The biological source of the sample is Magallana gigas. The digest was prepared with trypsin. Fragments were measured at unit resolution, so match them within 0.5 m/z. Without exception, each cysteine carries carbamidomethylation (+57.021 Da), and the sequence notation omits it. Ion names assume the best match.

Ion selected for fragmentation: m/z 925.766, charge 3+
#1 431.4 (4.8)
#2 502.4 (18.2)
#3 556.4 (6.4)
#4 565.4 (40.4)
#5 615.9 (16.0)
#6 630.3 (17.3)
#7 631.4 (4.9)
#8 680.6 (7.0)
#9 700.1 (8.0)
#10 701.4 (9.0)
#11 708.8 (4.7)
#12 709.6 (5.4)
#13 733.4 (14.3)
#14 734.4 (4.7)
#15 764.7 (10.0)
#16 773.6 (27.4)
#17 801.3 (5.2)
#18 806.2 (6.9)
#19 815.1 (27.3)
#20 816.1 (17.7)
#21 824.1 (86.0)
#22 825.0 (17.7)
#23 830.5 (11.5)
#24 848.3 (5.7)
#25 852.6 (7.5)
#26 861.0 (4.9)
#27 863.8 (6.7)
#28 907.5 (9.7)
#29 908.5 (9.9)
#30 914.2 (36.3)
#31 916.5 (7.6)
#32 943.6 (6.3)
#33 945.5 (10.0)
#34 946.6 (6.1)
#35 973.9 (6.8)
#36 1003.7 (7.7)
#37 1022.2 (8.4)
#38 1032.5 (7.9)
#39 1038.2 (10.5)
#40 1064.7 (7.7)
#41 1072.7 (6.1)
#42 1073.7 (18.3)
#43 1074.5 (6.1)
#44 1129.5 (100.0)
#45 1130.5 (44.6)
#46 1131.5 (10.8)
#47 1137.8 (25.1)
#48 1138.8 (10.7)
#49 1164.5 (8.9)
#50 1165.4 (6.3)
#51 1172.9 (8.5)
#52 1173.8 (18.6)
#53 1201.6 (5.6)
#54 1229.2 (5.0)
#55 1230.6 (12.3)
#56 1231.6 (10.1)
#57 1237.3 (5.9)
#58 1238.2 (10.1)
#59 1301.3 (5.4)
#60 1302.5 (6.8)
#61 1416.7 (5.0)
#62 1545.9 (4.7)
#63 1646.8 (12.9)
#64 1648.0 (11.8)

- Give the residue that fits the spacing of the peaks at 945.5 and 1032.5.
  Gap of 87.0 observed, consistent with residue mass 87.0 for serine (S).

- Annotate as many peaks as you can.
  [(431.4, "y3+"), (502.4, "y4+"), (565.4, "y10++"), (615.9, "y11++"), (630.3, "y5+"), (631.4, "y5+ 13C"), (680.6, "y12++"), (700.1, "b12-H2O++"), (701.4, "y6+"), (708.8, "b12++"), (733.4, "b6+"), (734.4, "b6+ 13C"), (773.6, "b13++"), (815.1, "b14-H2O++"), (824.1, "b14++"), (830.5, "y7+ or b7+"), (852.6, "y15++"), (943.6, "b8+"), (945.5, "y8+"), (946.6, "y8+ 13C"), (1022.2, "y18++"), (1032.5, "y9+"), (1038.2, "b18++"), (1064.7, "b19-H2O++"), (1072.7, "b9+"), (1073.7, "b19++"), (1129.5, "y10+"), (1130.5, "y10+ 13C"), (1137.8, "b20++"), (1172.9, "b21++"), (1201.6, "b10+"), (1230.6, "y11+"), (1231.6, "y11+ 13C"), (1237.3, "b22++"), (1238.2, "y21++"), (1301.3, "b23++"), (1302.5, "y22++"), (1416.7, "b12+"), (1545.9, "b13+"), (1646.8, "b14+"), (1648.0, "b14+ 13C")]

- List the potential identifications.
  ATQFERPIEESQETPSDEAQAQQR
Confidence: confident, 99%